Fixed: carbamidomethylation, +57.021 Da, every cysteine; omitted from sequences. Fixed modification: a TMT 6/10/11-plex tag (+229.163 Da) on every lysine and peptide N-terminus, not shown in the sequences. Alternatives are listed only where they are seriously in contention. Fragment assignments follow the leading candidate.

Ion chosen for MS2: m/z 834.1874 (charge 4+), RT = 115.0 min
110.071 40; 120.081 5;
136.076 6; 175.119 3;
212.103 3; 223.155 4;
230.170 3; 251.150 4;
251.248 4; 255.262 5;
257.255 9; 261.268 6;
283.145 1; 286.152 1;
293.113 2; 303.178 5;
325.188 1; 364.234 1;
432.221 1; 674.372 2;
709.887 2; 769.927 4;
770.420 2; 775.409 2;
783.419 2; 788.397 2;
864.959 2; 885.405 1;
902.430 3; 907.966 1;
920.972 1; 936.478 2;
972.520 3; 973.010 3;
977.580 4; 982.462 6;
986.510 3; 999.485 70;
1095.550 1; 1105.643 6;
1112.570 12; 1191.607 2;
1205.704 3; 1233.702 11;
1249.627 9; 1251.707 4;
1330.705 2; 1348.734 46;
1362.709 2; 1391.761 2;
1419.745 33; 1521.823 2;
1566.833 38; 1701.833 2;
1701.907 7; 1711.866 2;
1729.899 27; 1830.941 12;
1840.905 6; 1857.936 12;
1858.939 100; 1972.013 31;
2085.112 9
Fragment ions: 110.071 [Imm-H], 120.081 [Imm-F], 136.076 [Imm-Y], 175.119 [y1+], 212.103 [int PN], 223.155 [int LH-CO], 230.170 [tag ion], 251.150 [int LH], 286.152 [y2-NH3+], 293.113 [int YE], 303.178 [y2+], 325.188 [int LPN], 364.234 [int ILH], 432.221 [y3+], 775.409 [b9-NH3++], 788.397 [y6+], 885.405 [y7-NH3+], 902.430 [y7+], 920.972 [b11-H2O++], 977.580 [b4+], 982.462 [y8-NH3+], 986.510 [b12++], 999.485 [y8+], 1095.550 [y9-NH3+], 1105.643 [b5+], 1112.570 [y9+], 1205.704 [a6+], 1233.702 [b6+], 1249.627 [y10+], 1330.705 [b7-H2O+], 1348.734 [b7+], 1362.709 [y11+], 1566.833 [b9+], 1701.907 [a10+], 1711.866 [b10-H2O+], 1729.899 [b10+], 1830.941 [a11+], 1858.939 [b11+], 1972.013 [b12+], 2085.112 [b13+]
Ranked matches: {"FNKEQQN[Deamidated]AFYEILHLPNLNEEQR": "highly likely, 85%", "another sequence or form": "less likely, 15%"}
Monoisotopic mass: 3332.7195 Da | Precursor mass error: +0.3 ppm | Share of listed intensity explained: 82% | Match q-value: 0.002 | Protein: Immunoglobulin G-binding protein A (spa, P38507) | Location: 216-238 | Species: Staphylococcus aureus | Neutral mass: 3332.720 Da | Order not fixed by the main ion series: F1-E4, A8-F9, L18-E20

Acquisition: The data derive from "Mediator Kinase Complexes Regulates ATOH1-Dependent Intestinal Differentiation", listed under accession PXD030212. Source organism: Mus musculus. Experimental condition: material: small intestinal organoids. Proteolytic enzyme: trypsin. Instrument for these spectra: Orbitrap Exploris 480.